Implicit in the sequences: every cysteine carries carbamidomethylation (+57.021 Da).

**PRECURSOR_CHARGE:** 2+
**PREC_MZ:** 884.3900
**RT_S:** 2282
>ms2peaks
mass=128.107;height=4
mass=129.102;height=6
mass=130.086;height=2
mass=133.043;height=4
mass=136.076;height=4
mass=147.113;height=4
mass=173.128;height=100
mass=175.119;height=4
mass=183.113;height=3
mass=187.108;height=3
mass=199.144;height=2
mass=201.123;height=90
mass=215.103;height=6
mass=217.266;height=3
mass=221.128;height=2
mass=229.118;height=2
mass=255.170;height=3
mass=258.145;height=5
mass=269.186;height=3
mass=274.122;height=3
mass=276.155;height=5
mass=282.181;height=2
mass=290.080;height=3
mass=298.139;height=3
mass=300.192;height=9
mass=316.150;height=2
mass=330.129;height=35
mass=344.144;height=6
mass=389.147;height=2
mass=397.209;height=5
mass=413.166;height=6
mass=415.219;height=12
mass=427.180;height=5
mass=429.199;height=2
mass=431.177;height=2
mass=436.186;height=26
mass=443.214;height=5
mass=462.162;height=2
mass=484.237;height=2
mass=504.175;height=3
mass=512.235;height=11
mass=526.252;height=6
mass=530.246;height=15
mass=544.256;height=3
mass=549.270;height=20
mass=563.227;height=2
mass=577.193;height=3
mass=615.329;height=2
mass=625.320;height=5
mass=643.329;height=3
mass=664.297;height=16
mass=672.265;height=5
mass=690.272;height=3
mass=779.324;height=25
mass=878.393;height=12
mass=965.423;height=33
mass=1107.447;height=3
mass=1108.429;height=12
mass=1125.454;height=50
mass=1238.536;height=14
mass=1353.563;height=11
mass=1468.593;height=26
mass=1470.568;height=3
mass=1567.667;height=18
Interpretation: TVVDDICSVDDLCEK
Match confidence: confident
Molecular formula: C71H118N18O30S2 | Calculated monoisotopic mass: 1766.7703 Da | Error: -2.7 ppm | Matched intensity: 90% | Protein match: Elongation factor 1 beta/ guanine nucleotide exchange domain protein/ translation elongation factor (QR46_4195, A0A132NPA1) | Position in protein: 192-206 | Precursor neutral mass: 1766.765 Da | Stretches of unproven order: T1-V2
Peaks accounted for: 147.11 = y1, 276.16 = y2, 436.19 = y3, 549.27 = y4, 664.30 = y5, 779.32 = y6, 878.39 = y7, 965.42 = y8, 1125.45 = y9, 563.23 = y9++, 1238.54 = y10, 1353.56 = y11, 1468.59 = y12, 1567.67 = y13, 201.12 = b2, 300.19 = b3, 415.22 = b4, 530.25 = b5, 643.33 = b6, 129.10 = y1-H2O, 130.09 = y1-NH3, 258.15 = y2-H2O, 1107.45 = y9-H2O, 1108.43 = y9-NH3, 183.11 = b2-H2O, 282.18 = b3-H2O, 397.21 = b4-H2O, 512.24 = b5-H2O, 625.32 = b6-H2O, 173.13 = a2, 187.11 = internal SV, 199.14 = internal VV, 215.10 = internal VD, 229.12 = internal DI, 274.12 = internal IC, 290.08 = internal CE, 330.13 = internal VDD, 344.14 = internal DDI, 389.15 = internal DIC, 429.20 = internal VVDD, 443.21 = internal VDDI, 462.16 = internal CSVD, 504.18 = internal DDIC, 133.04 = immonium C(cam)

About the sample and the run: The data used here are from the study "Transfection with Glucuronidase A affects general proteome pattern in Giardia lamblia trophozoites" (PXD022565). The sample originates from Giardia duodenalis assemblage B. Conditions of this sample: strain: WBC6; material: trophozoites; genotype: wild type (untransfected); medium: modified TYI-S-33. Proteolytic enzyme: trypsin. Measured on Q Exactive HF (HCD).